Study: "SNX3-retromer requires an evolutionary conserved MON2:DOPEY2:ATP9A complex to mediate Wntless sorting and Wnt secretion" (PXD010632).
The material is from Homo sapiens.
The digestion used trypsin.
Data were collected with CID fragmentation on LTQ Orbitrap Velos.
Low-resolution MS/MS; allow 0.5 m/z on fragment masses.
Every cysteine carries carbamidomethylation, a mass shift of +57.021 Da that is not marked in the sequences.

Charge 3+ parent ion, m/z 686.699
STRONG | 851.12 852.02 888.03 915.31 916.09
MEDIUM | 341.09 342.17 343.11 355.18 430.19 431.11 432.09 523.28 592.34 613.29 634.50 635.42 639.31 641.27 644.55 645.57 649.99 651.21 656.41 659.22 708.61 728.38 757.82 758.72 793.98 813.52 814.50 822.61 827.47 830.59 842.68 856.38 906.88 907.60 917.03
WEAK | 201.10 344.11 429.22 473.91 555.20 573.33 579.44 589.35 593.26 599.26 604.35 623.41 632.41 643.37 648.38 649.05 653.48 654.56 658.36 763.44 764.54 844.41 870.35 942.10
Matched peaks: 592.34 [y5], 728.38 [y6], 523.28 [y9++], 644.55 [y11++], 430.19 [y11+++], 757.82 [y13++], 822.61 [y14++], 851.12 [y15++], 915.31 [y16++], 658.36 [b6], 635.42 [y11-H2O++], 813.52 [y14-H2O++], 641.27 [b6-NH3], 201.10 [a2], 906.88 [y16-H2O++ or y16-NH3++], 593.26 [y5 isotope]
Likeliest peptide: DLEGENIEIVFAK(+8)PPDQK(+8) (99%)
Theoretical neutral mass: 2057.0652 Da
Share of listed intensity explained: 41%
Protein's organism: Homo sapiens
Precursor neutral mass: 2057.075 Da